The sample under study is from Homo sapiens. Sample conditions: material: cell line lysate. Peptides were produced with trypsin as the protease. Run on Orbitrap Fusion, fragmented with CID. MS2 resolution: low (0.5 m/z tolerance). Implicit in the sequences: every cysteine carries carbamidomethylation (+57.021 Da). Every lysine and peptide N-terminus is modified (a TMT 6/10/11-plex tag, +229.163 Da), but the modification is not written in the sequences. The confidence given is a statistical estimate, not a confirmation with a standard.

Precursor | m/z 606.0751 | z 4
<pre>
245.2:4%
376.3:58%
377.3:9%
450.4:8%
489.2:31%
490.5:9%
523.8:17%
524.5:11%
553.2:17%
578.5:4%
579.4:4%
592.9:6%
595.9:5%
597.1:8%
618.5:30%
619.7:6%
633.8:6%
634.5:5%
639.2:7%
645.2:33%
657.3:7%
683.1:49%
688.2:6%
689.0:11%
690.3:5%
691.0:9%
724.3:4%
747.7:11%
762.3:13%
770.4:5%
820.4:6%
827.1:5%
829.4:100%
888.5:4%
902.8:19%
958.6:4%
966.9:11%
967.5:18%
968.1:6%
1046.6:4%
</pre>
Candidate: IAQDLEM(ox)YGINYFEIK
How sure: 0.99
Mods: oxidation on M7; Mass error: +0.4 ppm; Bonds covered: 10 of 15; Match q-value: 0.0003; From protein: Ezrin (EZR, P15311); Organism: Homo sapiens; Measured neutral mass: 2420.271 Da
Explained peaks: 376.3 y1, 489.2 y2, 245.2 y2^2, 618.5 y3, 578.5 y7^2, 688.2 y9^2, 762.3 y10^2, 657.3 b4, 770.4 b5, 450.4 b6^2, 1046.6 b7, 523.8 b7^2, 633.8 b9^2, 747.7 b11^2, 829.4 b12^2, 902.8 b13^2, 966.9 b14^2, 377.3 y1+i, 619.7 y3+i